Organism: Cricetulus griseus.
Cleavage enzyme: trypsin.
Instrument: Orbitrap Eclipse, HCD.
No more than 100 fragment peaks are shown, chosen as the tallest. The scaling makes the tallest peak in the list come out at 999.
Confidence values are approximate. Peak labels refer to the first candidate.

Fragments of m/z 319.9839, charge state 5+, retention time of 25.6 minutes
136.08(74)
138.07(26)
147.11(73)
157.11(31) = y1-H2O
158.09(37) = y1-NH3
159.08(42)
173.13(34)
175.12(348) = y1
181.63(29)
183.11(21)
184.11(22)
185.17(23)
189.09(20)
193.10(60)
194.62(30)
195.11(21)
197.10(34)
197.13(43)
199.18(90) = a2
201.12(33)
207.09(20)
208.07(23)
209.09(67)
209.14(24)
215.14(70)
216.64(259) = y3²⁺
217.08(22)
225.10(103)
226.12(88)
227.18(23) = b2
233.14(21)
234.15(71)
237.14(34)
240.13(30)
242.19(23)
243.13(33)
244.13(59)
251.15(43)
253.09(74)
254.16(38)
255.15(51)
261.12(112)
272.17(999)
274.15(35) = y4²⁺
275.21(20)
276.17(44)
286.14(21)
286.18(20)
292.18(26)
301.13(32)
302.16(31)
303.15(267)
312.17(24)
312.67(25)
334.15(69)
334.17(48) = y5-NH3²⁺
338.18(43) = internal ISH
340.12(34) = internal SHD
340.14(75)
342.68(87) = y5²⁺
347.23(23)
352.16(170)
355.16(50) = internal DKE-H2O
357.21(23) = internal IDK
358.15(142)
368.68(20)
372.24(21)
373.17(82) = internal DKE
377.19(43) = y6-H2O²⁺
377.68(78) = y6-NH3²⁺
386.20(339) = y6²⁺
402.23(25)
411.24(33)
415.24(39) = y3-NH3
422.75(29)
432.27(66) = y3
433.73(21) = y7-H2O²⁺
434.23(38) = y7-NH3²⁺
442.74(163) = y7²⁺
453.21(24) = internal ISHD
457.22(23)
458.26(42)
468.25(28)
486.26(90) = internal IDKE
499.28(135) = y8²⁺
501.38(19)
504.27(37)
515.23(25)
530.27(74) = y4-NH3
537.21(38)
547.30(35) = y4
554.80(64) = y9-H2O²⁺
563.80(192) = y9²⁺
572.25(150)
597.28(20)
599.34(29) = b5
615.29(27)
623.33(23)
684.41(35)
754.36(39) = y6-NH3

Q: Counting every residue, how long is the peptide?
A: It has 13 residues.

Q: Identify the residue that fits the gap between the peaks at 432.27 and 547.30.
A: The difference is 115.03, which corresponds to aspartate (D), residue mass 115.03.

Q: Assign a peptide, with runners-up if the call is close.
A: LIDKEIISHDTRR (0.99)

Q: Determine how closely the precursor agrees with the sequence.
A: m/z (calc) = 319.9831; error = +2.5 ppm.

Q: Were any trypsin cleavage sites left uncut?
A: The chain stayed uncut after K4 and R12, which makes 2.

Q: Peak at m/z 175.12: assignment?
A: The annotation at m/z 175.12 is y1, which stands for the last residue (R), charge 1+.